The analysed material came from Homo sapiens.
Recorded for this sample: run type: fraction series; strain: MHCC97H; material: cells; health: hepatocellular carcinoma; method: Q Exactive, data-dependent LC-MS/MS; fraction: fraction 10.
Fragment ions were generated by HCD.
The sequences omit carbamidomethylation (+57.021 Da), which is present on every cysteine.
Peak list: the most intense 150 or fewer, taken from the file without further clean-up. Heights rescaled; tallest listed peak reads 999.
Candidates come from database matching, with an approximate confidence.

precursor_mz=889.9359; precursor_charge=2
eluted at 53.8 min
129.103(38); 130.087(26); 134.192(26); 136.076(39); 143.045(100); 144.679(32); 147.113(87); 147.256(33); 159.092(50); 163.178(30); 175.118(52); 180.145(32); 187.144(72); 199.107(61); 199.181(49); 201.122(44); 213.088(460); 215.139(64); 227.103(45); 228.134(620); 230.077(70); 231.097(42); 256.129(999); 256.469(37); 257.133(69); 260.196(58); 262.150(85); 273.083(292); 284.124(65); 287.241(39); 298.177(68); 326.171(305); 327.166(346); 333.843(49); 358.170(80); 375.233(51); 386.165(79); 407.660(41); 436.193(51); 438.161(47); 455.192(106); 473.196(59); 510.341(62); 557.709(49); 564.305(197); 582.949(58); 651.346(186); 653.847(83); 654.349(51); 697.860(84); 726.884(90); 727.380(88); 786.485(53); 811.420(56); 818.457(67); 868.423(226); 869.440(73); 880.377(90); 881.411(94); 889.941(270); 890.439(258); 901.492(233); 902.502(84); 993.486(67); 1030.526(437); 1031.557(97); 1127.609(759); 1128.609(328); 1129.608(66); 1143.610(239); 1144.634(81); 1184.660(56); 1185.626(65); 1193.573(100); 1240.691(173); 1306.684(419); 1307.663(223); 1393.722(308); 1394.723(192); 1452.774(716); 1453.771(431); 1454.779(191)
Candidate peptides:
1. [Carbamyl]-DNLSYIEHIFEISR 0.99
Mods: carbamylation on the N-terminus | Chemical formula: C79H119N21O26 | Calculated mass: 1777.8635 Da | Precursor error: -3.5 ppm | Matched intensity: 30% | Source protein: Astrocytic phosphoprotein PEA-15 (PEA15, Q15121) | Taxon: Homo sapiens | Precursor neutral mass: 1777.857 Da | Order not fixed by the main ion series: D1-N2, H8-I9, F10-E11
Assigned peaks: 175.118 y1, 262.150 y2, 375.233 y3, 651.346 y5, 901.492 y7, 1030.526 y8, 1143.610 y9, 1306.684 y10, 653.847 y10^2+, 1393.722 y11, 273.083 b2, 386.165 b3, 473.196 b4, 455.192 b4-H2O, 358.170 a3, 881.411 prec-NH3^2+, 889.941 prec^2+, 136.076 Imm-Y, 654.349 y10^2+ isotope, 890.439 prec^2+ isotope, 902.502 y7 isotope, 1394.723 y11 isotope